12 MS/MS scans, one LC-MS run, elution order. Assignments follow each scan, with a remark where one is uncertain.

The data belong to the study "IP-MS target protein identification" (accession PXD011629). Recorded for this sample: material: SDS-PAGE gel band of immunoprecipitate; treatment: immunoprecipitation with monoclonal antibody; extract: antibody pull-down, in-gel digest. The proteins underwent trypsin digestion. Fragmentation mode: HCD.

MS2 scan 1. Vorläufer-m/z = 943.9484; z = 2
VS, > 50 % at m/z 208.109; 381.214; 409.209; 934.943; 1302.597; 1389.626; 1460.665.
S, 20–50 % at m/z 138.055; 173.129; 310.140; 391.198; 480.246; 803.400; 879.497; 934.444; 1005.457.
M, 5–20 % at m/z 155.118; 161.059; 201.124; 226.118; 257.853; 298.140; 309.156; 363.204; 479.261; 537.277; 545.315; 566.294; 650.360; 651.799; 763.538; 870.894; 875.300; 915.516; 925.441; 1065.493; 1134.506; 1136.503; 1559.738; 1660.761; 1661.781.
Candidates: {"QPTVASPAESDEENRQK isolated at M+1": 0.99}
Mods: none; Protein match: DNA-binding protein SATB1 (SATB1, Q01826); Protein positions: 628-644; Order not fixed by the main ion series: Q1-P2, P7-A8, S10-D11, N14-K17
Peaks accounted for:
173.129: TV-CO internal
201.124: TV internal
208.109: b2-H2O
226.118: b2
298.140: PAE internal
309.156: b3-H2O
310.140: b3-NH3
409.209: b4-NH3
479.261: b5-H2O
480.246: b5-NH3
545.315: y4
566.294: b6-H2O
651.799: y11^2
803.400: y6
870.894: y16-NH3^2
934.444: p-H2O^2
934.943: p-NH3^2
1005.457: y8
1065.493: b11-H2O
1134.506: y9
1302.597: y11
1389.626: y12
1460.665: y13
1559.738: y14
1660.761: y15

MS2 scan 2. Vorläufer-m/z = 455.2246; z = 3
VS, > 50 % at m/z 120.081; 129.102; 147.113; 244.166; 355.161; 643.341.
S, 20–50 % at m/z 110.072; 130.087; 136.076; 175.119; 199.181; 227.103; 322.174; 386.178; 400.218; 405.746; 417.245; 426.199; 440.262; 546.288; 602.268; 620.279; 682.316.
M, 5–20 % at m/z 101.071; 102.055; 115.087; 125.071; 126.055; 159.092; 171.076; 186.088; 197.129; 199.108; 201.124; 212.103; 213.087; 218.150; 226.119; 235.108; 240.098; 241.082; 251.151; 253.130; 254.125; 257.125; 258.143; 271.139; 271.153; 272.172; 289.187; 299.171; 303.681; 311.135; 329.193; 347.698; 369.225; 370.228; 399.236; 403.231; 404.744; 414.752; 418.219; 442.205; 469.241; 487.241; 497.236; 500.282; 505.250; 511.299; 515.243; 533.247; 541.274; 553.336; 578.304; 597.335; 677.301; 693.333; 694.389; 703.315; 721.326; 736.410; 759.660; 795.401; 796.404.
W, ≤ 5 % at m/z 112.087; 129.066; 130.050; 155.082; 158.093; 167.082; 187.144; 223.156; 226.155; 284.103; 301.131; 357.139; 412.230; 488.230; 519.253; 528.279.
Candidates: {"N(+0.98)NRFSTPEQAAK": 0.70, "NN(+0.98)RFSTPEQAAK": 0.25}
These differ only in where the modification sits.
Protein match: Heterogeneous nuclear ribonucleoprotein L (HNRNPL, P14866); Protein positions: 482-493
Peaks accounted for (top candidate):
101.071: Imm-Q
102.055: Imm-E
112.087: Imm-R-NH3
120.081: Imm-F
129.102: y1-H2O
130.087: y1-NH3
147.113: y1
201.124: y2-NH3
218.150: y2
271.139: QAA internal
289.187: y3
322.174: y6^2
355.161: PEQ internal
386.178: b3
399.236: y4-H2O
400.218: y4-NH3
417.245: y4
418.219: NRF internal
426.199: PEQA internal
497.236: PEQAA internal
505.250: a4
528.279: y5-H2O
533.247: b4
546.288: y5
602.268: b5-H2O
620.279: b5
643.341: y6
693.333: a6
703.315: b6-H2O
721.326: b6

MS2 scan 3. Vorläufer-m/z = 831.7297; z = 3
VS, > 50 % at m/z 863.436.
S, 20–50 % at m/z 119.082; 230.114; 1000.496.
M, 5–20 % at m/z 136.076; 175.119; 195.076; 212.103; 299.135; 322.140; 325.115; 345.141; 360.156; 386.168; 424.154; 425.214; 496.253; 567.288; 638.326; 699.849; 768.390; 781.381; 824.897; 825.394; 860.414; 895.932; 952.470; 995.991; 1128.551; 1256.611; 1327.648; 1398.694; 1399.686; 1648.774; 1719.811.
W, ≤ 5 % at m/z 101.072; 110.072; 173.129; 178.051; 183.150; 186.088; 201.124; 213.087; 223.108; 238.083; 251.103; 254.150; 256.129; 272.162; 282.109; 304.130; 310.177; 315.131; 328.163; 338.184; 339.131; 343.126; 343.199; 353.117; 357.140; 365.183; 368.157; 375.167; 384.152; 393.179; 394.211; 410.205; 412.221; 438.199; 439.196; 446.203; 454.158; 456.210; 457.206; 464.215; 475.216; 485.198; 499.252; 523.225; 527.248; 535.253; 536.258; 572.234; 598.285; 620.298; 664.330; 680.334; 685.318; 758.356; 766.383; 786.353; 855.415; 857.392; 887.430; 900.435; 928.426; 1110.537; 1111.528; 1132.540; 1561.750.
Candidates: {"TQSSAS(+27.99)LAASYAAQQHPQAAASYR": 0.55, "TQS(+27.99)SASLAASYAAQQHPQAAASYR": 0.20, "TQSS(+27.99)ASLAASYAAQQHPQAAASYR": 0.10}
These differ only in where the modification sits.
Protein match: RNA-binding protein 14 (RBM14, Q96PK6); Protein positions: 518-541
Peaks accounted for (top candidate):
101.072: Imm-Q
110.072: Imm-H
136.076: Imm-Y
175.119: y1
212.103: b2-H2O
213.087: b2-NH3
223.108: SY-CO internal
230.114: b2
251.103: SY internal
299.135: b3-H2O
304.130: ASY-H2O internal
322.140: ASY internal
328.163: AQQ internal
338.184: y2
343.199: LAAS internal
386.168: b4-H2O
393.179: AASY internal
425.214: y3
457.206: b5-H2O
475.216: b5
496.253: y4
567.288: y5
572.234: b6-H2O
620.298: y11-NH3^2
638.326: y6
664.330: y12^2
685.318: b7-H2O
699.849: y13^2
766.383: y7
781.381: y14^2
824.897: y15^2
825.394: y15^2 13C
860.414: y16^2
863.436: y8
887.430: y17-NH3^2
895.932: y17^2
928.426: b18^2
952.470: y18^2
1000.496: y9
1110.537: y10-H2O
1111.528: y10-NH3
1128.551: y10
1132.540: y22^2
1256.611: y11
1327.648: y12
1398.694: y13
1399.686: y13 13C
1561.750: y14
1648.774: y15
1719.811: y16

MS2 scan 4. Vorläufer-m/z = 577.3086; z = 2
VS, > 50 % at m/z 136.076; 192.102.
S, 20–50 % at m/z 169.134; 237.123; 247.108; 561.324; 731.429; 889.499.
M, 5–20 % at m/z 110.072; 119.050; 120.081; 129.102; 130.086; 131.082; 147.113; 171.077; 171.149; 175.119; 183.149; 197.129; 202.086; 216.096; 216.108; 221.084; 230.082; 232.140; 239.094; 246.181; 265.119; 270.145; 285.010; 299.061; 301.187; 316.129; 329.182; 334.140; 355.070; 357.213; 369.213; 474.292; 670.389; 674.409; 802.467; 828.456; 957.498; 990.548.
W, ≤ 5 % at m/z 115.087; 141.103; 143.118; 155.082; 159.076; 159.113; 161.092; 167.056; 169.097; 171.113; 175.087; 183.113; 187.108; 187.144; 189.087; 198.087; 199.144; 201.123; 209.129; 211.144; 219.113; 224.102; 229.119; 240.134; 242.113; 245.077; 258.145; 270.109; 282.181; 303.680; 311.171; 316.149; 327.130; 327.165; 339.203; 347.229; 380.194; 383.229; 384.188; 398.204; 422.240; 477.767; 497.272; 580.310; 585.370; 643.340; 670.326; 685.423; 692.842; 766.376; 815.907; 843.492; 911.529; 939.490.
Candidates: {"YTSAGISVT(+27.99)VK": 0.40, "YTSAGIS(+27.99)VTVK": 0.40}
These differ only in where the modification sits.
Peaks accounted for (top candidate):
129.102: y1-H2O
130.086: y1-NH3
131.082: SA-CO internal
136.076: Imm-Y
143.118: GI-CO internal
147.113: y1
159.076: SA internal
159.113: SV-CO internal
161.092: TS-CO internal
169.097: SV-H2O internal
171.077: TS-H2O internal
171.113: GI internal
183.113: IS-H2O internal
187.108: SV internal
189.087: TS internal
201.123: IS internal
229.119: VT(+27.99) internal
237.123: a2
240.134: GIS-H2O internal
246.181: y2
247.108: b2-H2O
258.145: GIS internal
265.119: b2
316.149: SVT(+27.99) internal
329.182: SAGI internal
334.140: b3-H2O
357.213: y3-H2O
474.292: y4
561.324: y5
674.409: y6
731.429: y7
802.467: y8
889.499: y9
990.548: y10

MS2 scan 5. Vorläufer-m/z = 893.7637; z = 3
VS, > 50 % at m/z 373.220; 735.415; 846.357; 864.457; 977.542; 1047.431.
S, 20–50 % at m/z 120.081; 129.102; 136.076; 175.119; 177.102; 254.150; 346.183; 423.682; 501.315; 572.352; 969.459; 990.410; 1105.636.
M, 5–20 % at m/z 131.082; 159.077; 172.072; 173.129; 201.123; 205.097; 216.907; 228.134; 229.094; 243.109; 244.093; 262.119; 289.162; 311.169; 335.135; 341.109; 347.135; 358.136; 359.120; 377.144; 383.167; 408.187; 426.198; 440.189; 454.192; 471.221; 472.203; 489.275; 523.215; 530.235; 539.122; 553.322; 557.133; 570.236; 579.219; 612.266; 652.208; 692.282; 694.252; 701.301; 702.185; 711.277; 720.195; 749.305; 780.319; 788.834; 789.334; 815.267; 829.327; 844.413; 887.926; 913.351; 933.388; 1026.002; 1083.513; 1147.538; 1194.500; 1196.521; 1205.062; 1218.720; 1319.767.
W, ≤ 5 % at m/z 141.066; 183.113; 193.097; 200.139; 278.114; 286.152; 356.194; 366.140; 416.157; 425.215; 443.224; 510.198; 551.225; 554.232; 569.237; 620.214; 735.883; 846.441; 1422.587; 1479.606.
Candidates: {"ASLNGADIYSGC(+57.02)C(+47.98)TLKIEYAKPTR": 0.90}
Mods: carbamidomethylation on C12 and trioxidation on C13; Precursor error: +0.5 ppm; Order not fixed by the main ion series: A1-S2, L3-N4, G11-C12, P22-T23
Peaks accounted for:
131.082: a2
136.076: Imm-Y
141.066: b2-H2O
159.077: b2
172.072: NG internal
173.129: SL-CO internal
175.119: y1
183.113: SL-H2O internal
200.139: AK internal
201.123: SL internal
228.134: LN internal
243.109: NGA internal
244.093: GAD internal
254.150: b3-H2O
356.194: y3-NH3
358.136: NGAD internal
373.220: y3
425.215: b5-H2O
426.198: b5-NH3
443.224: b5
489.275: y8^2
501.315: y4
553.322: y9^2
572.352: y5
612.266: b7-NH3
735.415: y6
735.883: y12^2
844.413: y14^2
846.441: y7-H2O
864.457: y7
887.926: y15^2
969.459: y16^2
977.542: y8
1026.002: y17^2
1083.513: y18^2
1105.636: y9
1147.538: y20^2
1218.720: y10
1319.767: y11

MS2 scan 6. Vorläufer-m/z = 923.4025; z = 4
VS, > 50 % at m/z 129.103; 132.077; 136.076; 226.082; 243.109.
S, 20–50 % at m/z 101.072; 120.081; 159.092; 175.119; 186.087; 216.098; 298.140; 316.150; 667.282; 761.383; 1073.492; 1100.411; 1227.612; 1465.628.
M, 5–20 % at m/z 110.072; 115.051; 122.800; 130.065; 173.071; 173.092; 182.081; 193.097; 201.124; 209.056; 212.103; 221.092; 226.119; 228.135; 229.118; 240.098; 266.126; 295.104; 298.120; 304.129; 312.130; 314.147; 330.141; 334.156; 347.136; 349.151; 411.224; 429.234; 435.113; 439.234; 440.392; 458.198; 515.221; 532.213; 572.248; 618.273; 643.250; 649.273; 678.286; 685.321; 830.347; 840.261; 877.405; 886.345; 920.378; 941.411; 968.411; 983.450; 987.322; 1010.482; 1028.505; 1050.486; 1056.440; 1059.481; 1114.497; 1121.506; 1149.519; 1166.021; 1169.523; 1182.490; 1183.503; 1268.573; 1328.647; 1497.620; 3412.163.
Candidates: {"NQSQGYNQW(+31.99)QQGQFWGQKPWSQHYHQGYY": 0.15, "NQSQGYNQWQQGQFW(+31.99)GQKPWSQHYHQGYY": 0.15, "NQSQGYNQWQQGQFWGQKPW(+31.99)SQHYHQGYY": 0.05}
These differ only in where the modification sits.
Peaks accounted for (top candidate):
101.072: Imm-Q
110.072: Imm-H
120.081: Imm-F
136.076: Imm-Y
159.092: Imm-W
182.081: y1
226.082: b2-NH3
243.109: b2
312.130: b3-H2O
314.147: QQG internal
330.141: b3
349.151: QGY internal
458.198: b4
515.221: b5
532.213: W(+31.99)QQG internal
667.282: y5
678.286: b6
830.347: y6
920.378: b8
1182.490: y9
1183.503: y9 13C
1268.573: y20-NH3^2
1465.628: y11

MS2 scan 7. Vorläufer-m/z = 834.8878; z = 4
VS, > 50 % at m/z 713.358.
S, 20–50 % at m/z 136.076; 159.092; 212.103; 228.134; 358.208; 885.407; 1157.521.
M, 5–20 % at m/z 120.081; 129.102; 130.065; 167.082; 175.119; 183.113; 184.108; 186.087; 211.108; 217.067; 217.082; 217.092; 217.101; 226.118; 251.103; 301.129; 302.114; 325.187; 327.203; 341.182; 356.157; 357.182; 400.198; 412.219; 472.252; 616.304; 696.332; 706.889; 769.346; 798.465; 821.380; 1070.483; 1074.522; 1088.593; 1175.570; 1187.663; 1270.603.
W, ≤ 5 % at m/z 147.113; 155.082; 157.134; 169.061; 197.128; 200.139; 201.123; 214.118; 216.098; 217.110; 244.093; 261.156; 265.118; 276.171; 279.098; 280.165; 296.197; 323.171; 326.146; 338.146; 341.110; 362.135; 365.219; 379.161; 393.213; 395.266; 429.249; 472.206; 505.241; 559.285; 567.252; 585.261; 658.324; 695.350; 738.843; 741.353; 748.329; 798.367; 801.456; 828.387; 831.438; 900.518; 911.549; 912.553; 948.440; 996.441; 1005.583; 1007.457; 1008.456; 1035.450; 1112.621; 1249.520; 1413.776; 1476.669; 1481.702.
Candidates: {"LNVFKNDQDTWDYTNPNLSGQGDPGSNPNK isolated at M+1": 0.99}
Mods: none; Protein match: Heterogeneous nuclear ribonucleoprotein L (HNRNPL, P14866); Protein positions: 273-302; Order not fixed by the main ion series: L1-N2, F4-D7, Q8-D9, W11-D12, Y13-T14, P16-N17, G20-Q21
Peaks accounted for:
120.081: Imm-F
129.102: y1-H2O
136.076: Imm-Y
147.113: y1
155.082: PG internal
159.092: Imm-W
183.113: LS-H2O internal
184.108: NP-CO internal
186.087: GQ internal
200.139: a2
201.123: LS internal
211.108: b2-NH3
212.103: NP internal
214.118: NV internal
216.098: TN internal
217.082: DT internal
228.134: b2
244.093: DQ internal
251.103: DY-CO internal
261.156: y2
265.118: YT internal
276.171: FK internal
279.098: DY internal
302.114: WD internal
325.187: PNL internal
326.146: NPN internal
327.203: b3
341.182: y3-NH3
356.157: PGSN internal
357.182: y7^2
358.208: y3
379.161: YTN internal
412.219: PNLS internal
472.252: y4
505.241: FKND internal
559.285: y5
567.252: PGSNPN internal
616.304: y6
695.350: y7-H2O
696.332: y7-NH3
713.358: y7
738.843: b12^2
741.353: y15^2
798.367: y16^2
828.387: y8
831.438: b7
885.407: y9
996.441: y10-NH3
1070.483: y11
1074.522: b9
1157.521: y12
1175.570: b10
1270.603: y13
1476.669: b12
1481.702: y15

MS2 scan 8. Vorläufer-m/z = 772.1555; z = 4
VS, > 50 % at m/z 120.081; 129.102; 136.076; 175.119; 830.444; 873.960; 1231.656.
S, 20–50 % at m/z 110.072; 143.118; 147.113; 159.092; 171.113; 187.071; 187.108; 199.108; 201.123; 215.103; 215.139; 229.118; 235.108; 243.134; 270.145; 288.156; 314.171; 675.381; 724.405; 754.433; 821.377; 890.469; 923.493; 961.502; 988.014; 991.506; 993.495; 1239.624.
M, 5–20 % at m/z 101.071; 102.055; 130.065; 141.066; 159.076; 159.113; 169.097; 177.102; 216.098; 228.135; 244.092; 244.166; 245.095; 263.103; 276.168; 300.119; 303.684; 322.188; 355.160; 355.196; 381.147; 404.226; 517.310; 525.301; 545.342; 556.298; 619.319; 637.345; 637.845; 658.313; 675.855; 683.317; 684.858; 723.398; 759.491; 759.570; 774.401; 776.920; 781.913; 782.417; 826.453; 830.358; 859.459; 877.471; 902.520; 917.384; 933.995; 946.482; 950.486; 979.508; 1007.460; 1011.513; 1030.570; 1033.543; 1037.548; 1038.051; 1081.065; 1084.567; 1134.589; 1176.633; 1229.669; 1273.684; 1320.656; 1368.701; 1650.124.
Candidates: {"AVKPEPTNSSVEVSPDIYQQVRDELKR isolated at M+1": 0.99}
Mods: none; Protein match: DNA-binding protein SATB2 (SATB2, Q9UPW6); Protein positions: 348-374; Order not fixed by the main ion series: A1-V2, K3-E5, P6-T7, N8-S9, I17-D23, E24-K26
Peaks accounted for:
101.071: Imm-Q
102.055: Imm-E
136.076: Imm-Y
143.118: a2
171.113: b2
175.119: y1
300.119: SPD internal
355.196: KPE internal
525.301: b5
545.342: y4
723.398: b7
724.405: y11^2
781.913: y12^2
782.417: y12^2 13C
830.444: y13^2
873.960: y14^2
923.493: y15^2
979.508: y16-NH3^2
988.014: y16^2
993.495: b10-H2O
1011.513: b10
1037.548: y17^2
1038.051: y17^2 13C
1081.065: y18^2
1239.624: b12

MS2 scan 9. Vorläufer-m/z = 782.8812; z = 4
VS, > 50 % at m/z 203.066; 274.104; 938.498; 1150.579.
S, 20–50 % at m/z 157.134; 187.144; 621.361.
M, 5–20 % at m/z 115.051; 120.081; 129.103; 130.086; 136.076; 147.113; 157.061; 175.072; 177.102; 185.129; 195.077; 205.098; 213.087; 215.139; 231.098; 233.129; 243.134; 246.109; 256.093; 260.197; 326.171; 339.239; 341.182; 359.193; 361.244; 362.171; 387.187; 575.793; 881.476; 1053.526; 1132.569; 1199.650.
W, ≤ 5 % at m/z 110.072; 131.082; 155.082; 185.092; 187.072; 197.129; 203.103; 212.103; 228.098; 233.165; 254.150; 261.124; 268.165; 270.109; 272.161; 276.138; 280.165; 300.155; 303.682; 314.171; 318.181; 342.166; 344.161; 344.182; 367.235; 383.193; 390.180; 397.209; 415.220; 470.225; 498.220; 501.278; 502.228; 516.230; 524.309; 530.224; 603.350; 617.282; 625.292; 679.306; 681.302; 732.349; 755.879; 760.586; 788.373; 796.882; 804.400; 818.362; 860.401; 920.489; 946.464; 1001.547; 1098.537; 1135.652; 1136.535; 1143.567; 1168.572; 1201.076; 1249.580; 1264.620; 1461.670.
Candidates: {"SDALETLGFLNHYQM(+15.99)KNPN(+0.98)GPYPYTLK": 0.98}
Mods: oxidation on M15 and deamidation on N19; Precursor error: -0.1 ppm; Protein match: Heterogeneous nuclear ribonucleoprotein L (HNRNPL, P14866); Protein positions: 553-579; Order not fixed by the main ion series: S1-D2, L7-K16, P21-Y22
Peaks accounted for:
110.072: Imm-H
120.081: Imm-F
129.103: y1-H2O
130.086: y1-NH3
136.076: Imm-Y
147.113: y1
155.082: GP internal
157.134: AL-CO internal
175.072: a2
177.102: GF-CO internal
185.092: PN(+0.98)-CO internal
185.129: AL internal
187.072: DA internal
187.144: TL-CO internal
197.129: TL-H2O internal
203.066: b2
203.103: ET-CO internal
205.098: GF internal
212.103: NP internal
213.087: PN(+0.98) internal
215.139: TL internal
231.098: ET internal
233.129: PY-CO internal
243.134: LE internal
246.109: a3
254.150: TLG-H2O internal
256.093: b3-H2O
260.197: y2
261.124: PY internal
270.109: PN(+0.98)G internal
272.161: TLG internal
274.104: b3
276.138: M(+15.99)K internal
300.155: DAL internal
314.171: ALE internal
318.181: LGF internal
326.171: LET-H2O internal
344.161: PYT-H2O internal
344.182: LET internal
359.193: a4
361.244: y3
362.171: PYT internal
387.187: b4
390.180: M(+15.99)KN internal
415.220: ALET internal
498.220: b5-H2O
516.230: b5
524.309: y4
530.224: PN(+0.98)GPY internal
575.793: y10^2
603.350: y5-H2O
617.282: b6
621.361: y5
881.476: y7
920.489: y8-H2O
938.498: y8
1053.526: y9
1132.569: y10-H2O
1143.567: b11-H2O
1150.579: y10
1264.620: y11

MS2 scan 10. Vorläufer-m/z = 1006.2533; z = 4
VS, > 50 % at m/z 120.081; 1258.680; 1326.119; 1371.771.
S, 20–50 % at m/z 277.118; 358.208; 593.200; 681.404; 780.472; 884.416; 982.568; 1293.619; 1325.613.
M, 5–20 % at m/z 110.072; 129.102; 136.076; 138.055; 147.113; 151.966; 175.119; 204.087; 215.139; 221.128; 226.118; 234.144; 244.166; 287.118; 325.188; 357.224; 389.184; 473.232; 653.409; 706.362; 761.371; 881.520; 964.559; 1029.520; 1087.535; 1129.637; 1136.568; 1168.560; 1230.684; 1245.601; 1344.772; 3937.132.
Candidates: {"SIRPQVVTTFELPGC(+57.02)YDM(+15.99)WTVIAPVRKEEEDNPK isolated at M+1": 0.75, "SIRPQVVTTFELPGC(+57.02)YDMW(+15.99)TVIAPVRKEEEDNPK isolated at M+1": 0.15}
These differ only in where the modification sits.
Protein match: Cleavage and polyadenylation specificity factor subunit 1 (CPSF1, Q10570); Protein positions: 518-551
Peaks accounted for (top candidate):
120.081: Imm-F
129.102: y1-H2O
136.076: Imm-Y
147.113: y1
226.118: PQ internal
244.166: y2
277.118: FE internal
325.188: PQV internal
357.224: b3
358.208: y3
473.232: y4
593.200: PGC(+57.02)YD internal
653.409: a6
681.404: b6
706.362: y12^2
780.472: b7
881.520: b8
964.559: b9-H2O
982.568: b9
1029.520: y17^2
1129.637: b10
1136.568: y19-CH4SO^2
1168.560: y19^2
1230.684: a11
1258.680: b11
1293.619: y22-CH4SO^2
1325.613: y22^2
1326.119: y22^2 13C
1371.771: b12

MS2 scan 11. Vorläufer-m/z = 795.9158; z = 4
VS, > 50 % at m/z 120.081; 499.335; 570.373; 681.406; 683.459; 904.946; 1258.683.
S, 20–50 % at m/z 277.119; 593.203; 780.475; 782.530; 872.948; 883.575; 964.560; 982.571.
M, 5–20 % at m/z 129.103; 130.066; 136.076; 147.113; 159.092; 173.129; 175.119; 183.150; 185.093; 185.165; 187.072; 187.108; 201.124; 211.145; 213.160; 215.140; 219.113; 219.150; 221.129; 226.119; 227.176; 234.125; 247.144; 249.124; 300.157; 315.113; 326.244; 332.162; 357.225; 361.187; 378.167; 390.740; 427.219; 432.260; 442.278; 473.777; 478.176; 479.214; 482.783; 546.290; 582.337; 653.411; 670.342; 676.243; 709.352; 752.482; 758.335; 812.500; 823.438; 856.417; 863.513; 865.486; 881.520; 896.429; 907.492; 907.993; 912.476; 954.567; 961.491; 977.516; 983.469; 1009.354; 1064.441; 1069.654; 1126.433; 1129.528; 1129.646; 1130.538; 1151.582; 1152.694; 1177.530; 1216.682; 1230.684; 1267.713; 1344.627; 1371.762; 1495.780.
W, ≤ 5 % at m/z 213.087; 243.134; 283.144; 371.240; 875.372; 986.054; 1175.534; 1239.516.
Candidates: {"SIRPQVVTTFELPGC(+57.02)YDM(+15.99)WTVIAPVRK isolated at M+1": 0.98}
Mods: carbamidomethylation on C15 and oxidation on M18; Protein match: Cleavage and polyadenylation specificity factor subunit 1 (CPSF1, Q10570); Protein positions: 518-544; Order not fixed by the main ion series: S1-I2, P4-Q5, G14-D17, P24-R26
Peaks accounted for:
120.081: Imm-F
129.103: y1-H2O
136.076: Imm-Y
147.113: y1
159.092: Imm-W
173.129: a2
183.150: LP-CO internal
185.165: VI-CO internal
201.124: b2
211.145: LP internal
213.160: VI internal
215.140: EL-CO internal
221.129: TF-CO internal
226.119: PQ internal
243.134: EL internal
249.124: TF internal
277.119: FE internal
315.113: PGC(+57.02) internal
357.225: b3
378.167: TFE internal
390.740: b7^2
432.260: b8-H2O^2
478.176: PGC(+57.02)Y internal
479.214: TTFE internal
482.783: b9-H2O^2
499.335: y4
570.373: y5
582.337: b5
593.203: PGC(+57.02)YD internal
653.411: a6
681.406: b6
683.459: y6
752.482: a7
780.475: b7
782.530: y7
856.417: y14^2
863.513: b8-H2O
872.948: y15-CH4SO^2
881.520: b8
883.575: y8
896.429: y15-NH3^2
904.946: y15^2
961.491: y16^2
964.560: b9-H2O
982.571: b9
1069.654: y9
1129.646: b10
1152.694: y10-CH4SO
1216.682: y10
1230.684: a11
1258.683: b11
1267.713: y11-CH4SO
1371.762: b12

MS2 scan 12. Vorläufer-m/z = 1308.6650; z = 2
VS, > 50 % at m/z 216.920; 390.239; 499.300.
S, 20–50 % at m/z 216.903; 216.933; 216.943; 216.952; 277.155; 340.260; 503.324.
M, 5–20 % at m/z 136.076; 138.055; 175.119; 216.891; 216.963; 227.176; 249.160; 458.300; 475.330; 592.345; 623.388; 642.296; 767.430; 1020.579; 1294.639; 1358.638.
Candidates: {"LYILLPLDC(+57.02)GVPDNLSM(+15.99)ADPNIR isolated at M+1": 0.90}
Mods: carbamidomethylation on C9 and oxidation on M17; Protein match: Stimulator of interferon genes protein (STING1, Q86WV6); Protein positions: 198-220; Order not fixed by the main ion series: L1-Y2, L5-V11, P12-D19, P20-I22
Peaks accounted for:
136.076: Imm-Y
175.119: y1
227.176: IL internal
249.160: a2
277.155: b2
340.260: ILL internal
390.239: b3
475.330: a4
499.300: y4
503.324: b4
642.296: PLDC(+57.02)GV internal
1294.639: y12-CH4SO
1358.638: y12